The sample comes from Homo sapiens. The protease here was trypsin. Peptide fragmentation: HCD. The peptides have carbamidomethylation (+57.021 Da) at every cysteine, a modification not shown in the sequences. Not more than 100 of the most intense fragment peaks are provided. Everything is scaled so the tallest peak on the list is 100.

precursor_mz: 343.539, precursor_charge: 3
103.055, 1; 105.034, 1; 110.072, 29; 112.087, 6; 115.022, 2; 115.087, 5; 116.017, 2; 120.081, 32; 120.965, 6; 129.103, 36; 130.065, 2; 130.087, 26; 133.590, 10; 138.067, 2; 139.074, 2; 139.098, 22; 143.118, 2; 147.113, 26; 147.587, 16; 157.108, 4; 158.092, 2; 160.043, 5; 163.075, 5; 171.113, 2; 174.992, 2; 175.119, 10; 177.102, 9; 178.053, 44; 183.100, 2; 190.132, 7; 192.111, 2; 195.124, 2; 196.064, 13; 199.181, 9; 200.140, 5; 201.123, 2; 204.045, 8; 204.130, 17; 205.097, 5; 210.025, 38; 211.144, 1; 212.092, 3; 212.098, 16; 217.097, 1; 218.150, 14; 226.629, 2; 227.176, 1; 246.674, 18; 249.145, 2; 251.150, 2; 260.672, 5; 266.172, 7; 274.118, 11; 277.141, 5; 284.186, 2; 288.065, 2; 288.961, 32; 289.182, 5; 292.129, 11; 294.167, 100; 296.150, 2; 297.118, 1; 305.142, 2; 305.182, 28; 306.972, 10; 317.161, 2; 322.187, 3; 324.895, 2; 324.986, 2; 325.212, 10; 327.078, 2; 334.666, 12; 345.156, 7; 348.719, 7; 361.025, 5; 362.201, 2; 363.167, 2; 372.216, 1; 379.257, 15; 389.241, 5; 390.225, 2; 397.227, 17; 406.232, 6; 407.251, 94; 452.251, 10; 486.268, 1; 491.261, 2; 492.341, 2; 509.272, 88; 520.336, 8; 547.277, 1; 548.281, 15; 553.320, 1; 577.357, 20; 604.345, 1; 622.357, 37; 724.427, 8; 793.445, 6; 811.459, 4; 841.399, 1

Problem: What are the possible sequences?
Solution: RHLLGFSAK 99%

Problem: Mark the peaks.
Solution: 110.072 immonium H, 112.087 immonium R-NH3, 120.081 immonium F, 129.103 y1-H2O, 130.087 y1-NH3, 139.074 b2-NH3^2+, 143.118 int. LG-CO, 147.113 y1, 147.587 b2^2+, 171.113 int. LG, 177.102 int. GF-CO, 195.124 b3-H2O^2+, 199.181 int. LL-CO, 200.140 y2-H2O, 201.123 y2-NH3, 204.130 b3^2+, 205.097 int. GF, 218.150 y2, 226.629 y4^2+, 227.176 int. LL, 251.150 int. HL, 260.672 b4^2+, 266.172 a2, 274.118 int. GFS-H2O, 277.141 b2-NH3, 289.182 b5^2+, 292.129 int. GFS, 294.167 b2, 305.182 y3, 363.167 int. GFSA, 379.257 a3, 389.241 b3-H2O, 390.225 b3-NH3, 397.227 b7-H2O^2+, 406.232 b7^2+, 407.251 b3, 452.251 y4, 491.261 y5-H2O, 492.341 a4, 509.272 y5, 520.336 b4, 577.357 b5, 604.345 y6-H2O, 622.357 y6, 724.427 b6, 793.445 b7-H2O, 811.459 b7

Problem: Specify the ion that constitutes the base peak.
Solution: That peak, m/z 294.167, is b2: the first 2 residues (RH), charge 1+.

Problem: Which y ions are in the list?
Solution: y1, y2, y3, y4, y5 and y6.

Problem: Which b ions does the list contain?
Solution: b2, b3, b4, b5, b6 and b7.

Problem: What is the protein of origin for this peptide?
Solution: Cyclic AMP-dependent transcription factor ATF-6 alpha (ATF6, P18850), residues 416 to 424.